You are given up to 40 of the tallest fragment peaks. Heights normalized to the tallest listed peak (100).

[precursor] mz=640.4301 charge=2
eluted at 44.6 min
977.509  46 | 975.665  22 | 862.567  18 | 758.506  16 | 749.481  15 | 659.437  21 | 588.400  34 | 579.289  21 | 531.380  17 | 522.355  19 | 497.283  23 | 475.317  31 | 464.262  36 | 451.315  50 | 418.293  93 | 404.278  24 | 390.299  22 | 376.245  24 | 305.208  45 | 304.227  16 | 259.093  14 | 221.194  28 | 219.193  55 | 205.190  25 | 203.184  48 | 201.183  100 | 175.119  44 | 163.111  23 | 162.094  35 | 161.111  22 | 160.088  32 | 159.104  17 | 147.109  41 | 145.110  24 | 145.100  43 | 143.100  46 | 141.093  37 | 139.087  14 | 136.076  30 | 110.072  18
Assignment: (+304.21)-ILGAVAK(+304.21) - high, 98%
PTMs: an iTRAQ 8-plex tag on the N-terminus and an iTRAQ 8-plex tag on K7; Chemical formula: C45[13C]14H106N14[15N]2O14; Error: -2.2 ppm; Bonds covered: 6 of 6; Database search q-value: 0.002; Precursor neutral mass: 1278.846 Da; Residues the ladder does not order: none
Explained peaks:
418.293,b1
451.315,y1
588.400,b3
390.299,a1
659.437,b4
522.355,y2
862.567,y6
531.380,b2
758.506,b5
749.481,y5

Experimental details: The sample was obtained from Homo sapiens. Recorded for this sample: material: uterosacral ligament connective tissue. Proteins were proteolysed with trypsin. The data come from Q Exactive.